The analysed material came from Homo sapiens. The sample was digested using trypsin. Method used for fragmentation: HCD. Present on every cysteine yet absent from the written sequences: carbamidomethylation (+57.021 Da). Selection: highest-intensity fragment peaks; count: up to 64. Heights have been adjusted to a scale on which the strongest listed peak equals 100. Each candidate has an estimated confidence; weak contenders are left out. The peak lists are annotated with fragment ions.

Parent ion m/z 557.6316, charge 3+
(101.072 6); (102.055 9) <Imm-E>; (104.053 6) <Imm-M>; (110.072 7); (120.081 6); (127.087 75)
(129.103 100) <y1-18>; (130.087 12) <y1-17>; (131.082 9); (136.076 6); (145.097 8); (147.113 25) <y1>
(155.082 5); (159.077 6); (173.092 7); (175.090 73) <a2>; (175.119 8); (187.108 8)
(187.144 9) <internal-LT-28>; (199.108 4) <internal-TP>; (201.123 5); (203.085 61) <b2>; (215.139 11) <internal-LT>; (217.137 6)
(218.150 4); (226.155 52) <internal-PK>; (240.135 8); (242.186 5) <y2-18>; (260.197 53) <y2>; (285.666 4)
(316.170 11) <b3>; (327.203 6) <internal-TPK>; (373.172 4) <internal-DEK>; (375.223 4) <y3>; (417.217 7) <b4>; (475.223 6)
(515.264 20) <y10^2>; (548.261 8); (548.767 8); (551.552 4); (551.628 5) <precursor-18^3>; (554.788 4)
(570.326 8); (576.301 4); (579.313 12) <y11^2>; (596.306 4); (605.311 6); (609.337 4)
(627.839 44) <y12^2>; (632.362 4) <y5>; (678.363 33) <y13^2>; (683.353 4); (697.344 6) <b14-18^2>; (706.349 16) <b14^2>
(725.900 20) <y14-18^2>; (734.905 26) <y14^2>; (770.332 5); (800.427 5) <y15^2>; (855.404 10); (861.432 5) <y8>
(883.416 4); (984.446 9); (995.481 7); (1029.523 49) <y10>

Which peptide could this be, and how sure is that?
AMLTPKPAGGDEKDIK, probability 99%